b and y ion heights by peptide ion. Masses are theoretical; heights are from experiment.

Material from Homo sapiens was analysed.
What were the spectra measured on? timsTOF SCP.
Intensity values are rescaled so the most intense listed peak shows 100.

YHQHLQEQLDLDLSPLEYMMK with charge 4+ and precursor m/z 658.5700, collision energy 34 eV
301.130 76 b2
409.194 26 y3
429.188 75 b3
456.222 99 y7++
468.720 85 b7++
532.749 58 b8++
566.247 77 b4
572.257 93 y4
589.291 74 b9++
646.805 100 b10++
679.331 75 b5
701.300 39 y5
703.347 57 b11++
760.860 83 b12++
807.390 41 b6
814.384 56 y6
817.402 44 b13++
909.444 33 b15++
911.437 58 y7
936.432 59 b7
998.469 65 y8
1064.491 26 b8

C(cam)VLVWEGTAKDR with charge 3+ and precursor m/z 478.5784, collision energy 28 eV
260.106 40 b2
324.177 7 y6++
373.190 60 b3
418.241 49 y3
472.259 13 b4
481.738 45 y8++
489.278 25 y4
531.272 61 y9++
587.814 50 y10++
590.326 15 y5
630.308 33 b11++
647.347 43 y6
776.390 100 y7
945.450 25 b8
962.469 31 y8

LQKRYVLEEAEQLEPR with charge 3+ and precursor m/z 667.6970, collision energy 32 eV
272.172 100 y2
394.742 73 b6++
451.285 66 b7++
486.243 46 y8++
514.298 29 y4
515.806 74 b8++
615.846 100 b10++
642.357 38 y5
680.367 34 b11++
689.409 38 b5
744.396 62 b12++
771.400 36 y6
788.478 41 b6
842.437 44 y7
1230.684 27 b10